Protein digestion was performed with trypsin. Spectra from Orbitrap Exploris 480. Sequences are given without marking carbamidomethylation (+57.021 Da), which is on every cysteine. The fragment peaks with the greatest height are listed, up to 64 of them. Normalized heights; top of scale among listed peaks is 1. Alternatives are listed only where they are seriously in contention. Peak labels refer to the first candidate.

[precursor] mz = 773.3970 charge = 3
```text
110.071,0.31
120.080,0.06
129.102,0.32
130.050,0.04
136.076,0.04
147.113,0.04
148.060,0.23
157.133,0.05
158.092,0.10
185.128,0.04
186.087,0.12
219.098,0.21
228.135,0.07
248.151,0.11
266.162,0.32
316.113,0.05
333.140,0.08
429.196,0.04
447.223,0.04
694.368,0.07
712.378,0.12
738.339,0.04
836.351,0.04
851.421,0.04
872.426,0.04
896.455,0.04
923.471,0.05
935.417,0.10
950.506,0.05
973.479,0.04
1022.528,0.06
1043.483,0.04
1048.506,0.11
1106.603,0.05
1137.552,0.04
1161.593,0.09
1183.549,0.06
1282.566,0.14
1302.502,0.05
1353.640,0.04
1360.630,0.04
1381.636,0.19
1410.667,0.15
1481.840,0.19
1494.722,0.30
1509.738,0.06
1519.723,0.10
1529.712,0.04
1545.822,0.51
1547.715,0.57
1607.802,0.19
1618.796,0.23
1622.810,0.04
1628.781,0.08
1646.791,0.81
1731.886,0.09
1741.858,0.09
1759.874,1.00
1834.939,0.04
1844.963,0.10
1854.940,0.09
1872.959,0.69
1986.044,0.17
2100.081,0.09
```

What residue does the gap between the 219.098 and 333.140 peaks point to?
The observed gap, 114.042, agrees with the residue mass of asparagine (N), 114.043.

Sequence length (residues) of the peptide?
21 amino acid residues.

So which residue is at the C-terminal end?
Residue: glutamate (E).

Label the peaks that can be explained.
1759.874 b16; 1646.791 b15; 1872.959 b17; 1547.715 b14; 266.162 b2; 110.071 imm(H); 1618.796 a15; 148.060 y1; 219.098 y2; 1986.044 b18; 1410.667 b13; 186.087 int. NA; 712.378 b6; 248.151 b2-H2O; 1844.963 a17; 158.092 int. NA-CO; 1519.723 a14; 1854.940 y17; 2100.081 b19; 1731.886 a16; 1741.858 b16-H2O; 1628.781 b15-H2O; 333.140 y3; 694.368 b6-H2O; 228.135 int. IN; 1022.528 b9; 120.080 imm(F); 1509.738 y14; 316.113 y3-NH3; 923.471 b8; 1529.712 b14-H2O; 130.050 y1-H2O; 447.223 int. PTFT; 429.196 y4-NH3

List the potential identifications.
HKPTFTPNVDTGDHVIIINAE
Match probability: 0.98
Other contenders: none found

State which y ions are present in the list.
y1, y2, y3, y14 and y17.

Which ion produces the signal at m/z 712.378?
m/z 712.378 is assigned as b6, that is, the first 6 residues (HKPTFT), charge 1+.